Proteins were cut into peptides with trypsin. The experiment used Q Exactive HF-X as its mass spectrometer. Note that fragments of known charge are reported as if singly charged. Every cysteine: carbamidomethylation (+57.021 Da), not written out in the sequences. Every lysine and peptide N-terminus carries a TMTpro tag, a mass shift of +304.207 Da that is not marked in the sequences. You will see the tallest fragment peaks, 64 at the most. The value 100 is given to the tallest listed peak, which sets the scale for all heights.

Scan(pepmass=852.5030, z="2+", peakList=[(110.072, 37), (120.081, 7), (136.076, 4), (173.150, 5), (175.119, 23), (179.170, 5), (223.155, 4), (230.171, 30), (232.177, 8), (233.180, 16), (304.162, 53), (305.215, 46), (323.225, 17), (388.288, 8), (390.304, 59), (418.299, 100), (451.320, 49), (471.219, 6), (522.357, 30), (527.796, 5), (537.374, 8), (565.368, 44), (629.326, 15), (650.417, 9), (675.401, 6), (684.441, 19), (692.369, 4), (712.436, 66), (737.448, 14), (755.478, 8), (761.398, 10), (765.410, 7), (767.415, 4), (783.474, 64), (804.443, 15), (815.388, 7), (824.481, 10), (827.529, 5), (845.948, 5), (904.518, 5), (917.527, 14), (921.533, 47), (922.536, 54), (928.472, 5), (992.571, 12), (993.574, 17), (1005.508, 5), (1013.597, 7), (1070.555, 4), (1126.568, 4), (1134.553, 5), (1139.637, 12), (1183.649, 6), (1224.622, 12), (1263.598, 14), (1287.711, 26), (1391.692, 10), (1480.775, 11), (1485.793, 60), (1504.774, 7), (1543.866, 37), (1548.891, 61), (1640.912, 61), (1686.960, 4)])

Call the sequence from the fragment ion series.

The precursor at m/z 852.5030, charge 2+, has a neutral mass of 1702.991 Da.

y fragments, read from the C-terminus, starting with one water and one proton (19.018):
y1 451.320: +432.302 = K(+304.21)
y2 522.357: +71.037 = A
y3 650.417: +128.060 = Q
y4 737.448: +87.031 = S
y5 824.481: +87.033 = S
y6 921.533: +97.052 = P
y7 992.571: +71.038 = A
y8 1139.637: +147.066 = F
Beyond the last y ion, up to the whole peptide (MH+): 564.36 = maybe F + L/I, after taking off the terminal +304.21; order not shown

Reading from the N-terminal end, the b series starts at a proton (1.007):
b1 418.299: +417.292 = L/I with the terminal +304.21
b2 565.368: +147.069 = F
b3 712.436: +147.068 = F
b4 783.474: +71.038 = A

The peptide matched here is IFFAPSSQAK; its mass is calculated as 1702.990 Da. These steps cannot tell L from I.

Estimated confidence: 99%
Assigned peaks: y1 451.320, y2 522.357, y3 650.417, y4 737.448, y5 824.481, y6 921.533, y7 992.571, y8 1139.637, b1 418.299, b2 565.368, b3 712.436, b4 783.474, a1 390.304, a2 537.374, a3 684.441, a4 755.478, internal-PSSQA 471.219, immonium F 120.081, cleaved tag 305.215, y6 13C 922.536